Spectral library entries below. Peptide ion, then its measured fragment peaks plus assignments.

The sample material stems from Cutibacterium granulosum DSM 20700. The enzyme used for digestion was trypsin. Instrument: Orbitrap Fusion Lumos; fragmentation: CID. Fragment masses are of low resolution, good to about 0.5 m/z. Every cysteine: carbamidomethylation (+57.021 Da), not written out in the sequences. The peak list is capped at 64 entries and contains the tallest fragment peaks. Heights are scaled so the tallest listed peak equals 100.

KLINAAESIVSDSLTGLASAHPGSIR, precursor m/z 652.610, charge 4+
ion 405.27: 4, ion 412.88: 6, ion 439.32: 3, ion 448.38: 6, ion 457.04: 12, ion 461.98: 16,
ion 462.85: 4, ion 464.23: 3, ion 470.66: 11 = b9^2, ion 471.45: 9, ion 505.12: 4, ion 520.57: 20 = b10^2,
ion 521.43: 3, ion 529.27: 5 = y5, ion 533.52: 24 = y11^2, ion 534.45: 4, ion 551.97: 4, ion 556.65: 8,
ion 561.59: 6, ion 563.92: 8 = b11^2, ion 583.86: 17 = y12^2, ion 584.49: 17, ion 611.43: 3 = b6, ion 613.24: 3,
ion 621.72: 7, ion 634.54: 4, ion 637.10: 7, ion 638.10: 3, ion 640.51: 12 = y13^2, ion 643.36: 7,
ion 644.16: 6, ion 664.97: 5 = b13^2, ion 683.97: 10 = y14^2, ion 707.89: 3, ion 712.27: 3, ion 713.18: 8,
ion 721.64: 5, ion 740.45: 6 = b7, ion 741.67: 16 = y15^2, ion 742.67: 5, ion 763.46: 3, ion 772.25: 12 = b15^2,
ion 773.19: 4, ion 776.19: 8, ion 785.15: 59 = y16^2, ion 786.01: 11, ion 809.49: 18 = b8-H2O, ion 810.49: 6,
ion 825.76: 5, ion 827.52: 16 = b8, ion 828.55: 9 = b8 iso1, ion 829.38: 3, ion 834.77: 100 = y17^2, ion 835.67: 25,
ion 836.45: 3, ion 883.58: 3, ion 892.26: 3, ion 892.98: 3, ion 926.57: 3, ion 940.64: 19 = b9,
ion 941.56: 6 = b9 iso1, ion 942.66: 3, ion 1039.80: 3, ion 1079.70: 3
Certainty: 99%

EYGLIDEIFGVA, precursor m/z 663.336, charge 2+
ion 205.17: 5, ion 259.11: 4, ion 393.24: 14 = y4, ion 411.25: 5, ion 417.10: 3, ion 445.20: 3 = b4-H2O,
ion 463.21: 5 = b4, ion 482.37: 3, ion 489.29: 13 = y5-NH3, ion 490.24: 5 = y5-NH3 iso1, ion 514.27: 5, ion 531.51: 6,
ion 546.21: 3, ion 548.25: 5 = a5, ion 549.32: 3, ion 562.30: 3, ion 576.32: 13 = b5, ion 577.32: 11,
ion 588.40: 12, ion 589.34: 7, ion 594.67: 4, ion 595.64: 6, ion 598.38: 3, ion 604.91: 8,
ion 619.05: 100, ion 623.31: 3, ion 624.03: 12, ion 631.07: 4, ion 633.04: 5, ion 636.33: 3,
ion 640.57: 3, ion 644.27: 7, ion 645.29: 7, ion 652.65: 3, ion 653.65: 4, ion 654.64: 13 = precursor-H2O^2,
ion 691.28: 3 = b6, ion 714.78: 5, ion 719.43: 15, ion 720.59: 3, ion 731.78: 6, ion 738.26: 3,
ion 750.39: 29 = y7, ion 751.46: 16 = y7 iso1, ion 774.56: 3, ion 781.95: 4, ion 792.03: 6, ion 802.60: 3,
ion 820.58: 13 = b7, ion 821.50: 14, ion 830.20: 5, ion 858.54: 4, ion 859.78: 3, ion 863.77: 4,
ion 888.30: 5, ion 908.69: 4, ion 933.50: 23 = b8, ion 934.48: 12 = b8 iso1, ion 1080.59: 11 = b9, ion 1081.47: 5 = b9 iso1,
ion 1137.66: 31 = b10, ion 1138.57: 14 = b10 iso1, ion 1151.70: 3, ion 1236.77: 4 = b11
Certainty: 99%

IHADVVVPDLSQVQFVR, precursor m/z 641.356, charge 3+
ion 274.22: 16 = y2, ion 395.18: 15, ion 396.31: 6, ion 413.25: 24, ion 421.28: 59 = y3, ion 422.27: 18 = y3 iso1,
ion 432.42: 9 = y7^2, ion 480.19: 6, ion 498.41: 6, ion 508.27: 38, ion 509.29: 6, ion 526.49: 19,
ion 527.30: 13, ion 530.64: 15 = b10^2, ion 541.37: 8, ion 542.33: 6, ion 549.32: 56 = y4, ion 550.31: 14 = y4 iso1,
ion 553.37: 8, ion 573.96: 7 = b11^2, ion 583.48: 8, ion 586.28: 10, ion 587.43: 6, ion 595.10: 77 = y10^2,
ion 596.02: 18, ion 609.36: 6, ion 627.37: 17, ion 628.76: 9, ion 629.83: 17, ion 631.05: 8,
ion 632.39: 8, ion 635.40: 27 = b6, ion 648.42: 38 = y5, ion 649.42: 13 = y5 iso1, ion 687.60: 35 = b13^2, ion 688.52: 12,
ion 690.61: 74, ion 691.40: 11, ion 722.47: 8, ion 734.44: 100 = b7, ion 735.39: 53 = b7 iso1, ion 736.40: 14,
ion 739.41: 7, ion 747.18: 32, ion 747.99: 7, ion 751.58: 41 = b14^2, ion 752.44: 13, ion 776.52: 15 = y6,
ion 797.72: 23, ion 798.60: 7, ion 825.25: 21 = b15^2, ion 826.12: 10, ion 849.26: 6, ion 853.65: 6,
ion 855.75: 10, ion 861.19: 6, ion 863.56: 26 = y7, ion 874.73: 48 = b16^2, ion 875.57: 20, ion 883.42: 7,
ion 946.51: 9 = b9, ion 1059.63: 10 = b10, ion 1188.64: 11 = y10, ion 1189.73: 6 = y10 iso1
Certainty: 99%

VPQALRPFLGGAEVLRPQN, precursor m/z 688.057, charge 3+
ion 199.11: 10, ion 227.16: 18, ion 251.07: 10, ion 274.15: 39, ion 341.04: 11, ion 356.26: 18,
ion 358.19: 45 = y3, ion 359.08: 13 = y3 iso1, ion 385.42: 10, ion 494.06: 41, ion 513.25: 9, ion 514.30: 87 = y4,
ion 515.26: 18 = y4 iso1, ion 560.32: 10, ion 584.32: 19, ion 599.35: 12, ion 603.21: 11, ion 604.36: 9,
ion 607.22: 18, ion 613.74: 15, ion 619.62: 25, ion 627.41: 100 = y5, ion 628.43: 37 = y5 iso1, ion 642.20: 10,
ion 655.44: 41 = y18^3, ion 665.46: 22 = b6, ion 666.48: 10 = b6 iso1, ion 669.29: 60 = b13^2, ion 675.43: 12, ion 678.97: 22,
ion 679.81: 9, ion 699.33: 14 = y13^2, ion 718.66: 35 = b14^2, ion 725.32: 10, ion 726.49: 36 = y6, ion 727.50: 22,
ion 735.27: 10, ion 738.40: 10, ion 752.82: 17, ion 769.55: 24, ion 770.48: 16, ion 775.16: 17 = b15^2,
ion 783.73: 10, ion 788.89: 11, ion 792.33: 23, ion 798.23: 19, ion 802.62: 13, ion 803.56: 34,
ion 834.10: 19 = y15^2, ion 853.20: 61 = b16^2, ion 854.16: 18, ion 855.32: 28, ion 856.26: 18, ion 863.42: 15,
ion 869.56: 16 = y16^2, ion 870.42: 11, ion 882.56: 40, ion 933.68: 30 = y17^2, ion 934.52: 11, ion 965.81: 14 = b18^2,
ion 983.93: 11, ion 1040.62: 18 = y10, ion 1092.37: 15, ion 1194.74: 22
Certainty: 99%